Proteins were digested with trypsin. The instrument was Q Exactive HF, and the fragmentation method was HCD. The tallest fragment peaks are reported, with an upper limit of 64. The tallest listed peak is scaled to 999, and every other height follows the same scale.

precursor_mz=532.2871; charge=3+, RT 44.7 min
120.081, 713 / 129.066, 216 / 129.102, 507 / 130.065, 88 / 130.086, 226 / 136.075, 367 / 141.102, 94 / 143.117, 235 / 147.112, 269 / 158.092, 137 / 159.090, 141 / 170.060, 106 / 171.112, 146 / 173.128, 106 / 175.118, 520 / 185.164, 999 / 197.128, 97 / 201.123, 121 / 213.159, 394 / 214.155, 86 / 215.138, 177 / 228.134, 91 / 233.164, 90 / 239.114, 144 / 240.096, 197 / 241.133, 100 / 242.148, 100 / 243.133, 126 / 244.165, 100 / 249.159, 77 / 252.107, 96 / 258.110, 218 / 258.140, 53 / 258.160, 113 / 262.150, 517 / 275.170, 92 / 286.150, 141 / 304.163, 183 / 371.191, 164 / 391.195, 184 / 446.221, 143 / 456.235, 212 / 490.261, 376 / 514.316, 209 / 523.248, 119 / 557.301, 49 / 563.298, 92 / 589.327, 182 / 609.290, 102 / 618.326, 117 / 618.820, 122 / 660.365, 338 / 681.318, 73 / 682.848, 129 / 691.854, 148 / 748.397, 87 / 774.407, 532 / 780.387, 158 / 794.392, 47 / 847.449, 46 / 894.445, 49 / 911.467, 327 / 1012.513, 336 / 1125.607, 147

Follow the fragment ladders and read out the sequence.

The precursor ion (m/z 532.2871, charge 3+) has a neutral mass of 1593.839 Da.

y ladder (C-terminus first), start = water + proton (19.018):
y1 175.118: +156.100 = R
y2 262.150: +87.032 = S
y3 391.195: +129.045 = E
y4 490.261: +99.066 = V
y5 589.327: +99.066 = V
y6 660.365: +71.038 = A
y7 774.407: +114.042 = N
y8 911.467: +137.060 = H
y9 1012.513: +101.046 = T
y10 1125.607: +113.094 = L/I
The gap from the last y ion to the whole peptide (MH+) is 469.24, which corresponds to a gap, left open

Reading, N- to C-terminus: (469.24 Da)LTHNAVVESR (unresolved stretches are given as masses). L is written for L/I.

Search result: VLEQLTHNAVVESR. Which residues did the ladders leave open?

VLEQ weighs 469.254, for the gap of 469.24.
The whole peptide comes to 1593.847 Da, against 1593.839 measured.

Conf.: almost certain
Assignments:
  143.117 internal AV-CO
  158.092 y1-NH3
  171.112 internal AV
  175.118 y1
  185.164 a2
  197.128 internal LT-H2O
  213.159 b2
  214.155 internal QL-CO
  215.138 internal LT
  239.114 internal TH
  240.096 internal EQ-H2O
  242.148 internal QL
  243.133 internal LE
  252.107 internal HN
  258.110 internal EQ
  262.150 y2
  371.191 internal LEQ
  391.195 y3
  456.235 y8(2+)
  490.261 y4
  563.298 y10(2+)
  589.327 y5
  618.326 y11-H2O(2+)
  618.820 y11-NH3(2+)
  660.365 y6
  682.848 y12-H2O(2+)
  691.854 y12(2+)
  748.397 y13(2+)
  774.407 y7
  894.445 y8-NH3
  911.467 y8
  1012.513 y9
  1125.607 y10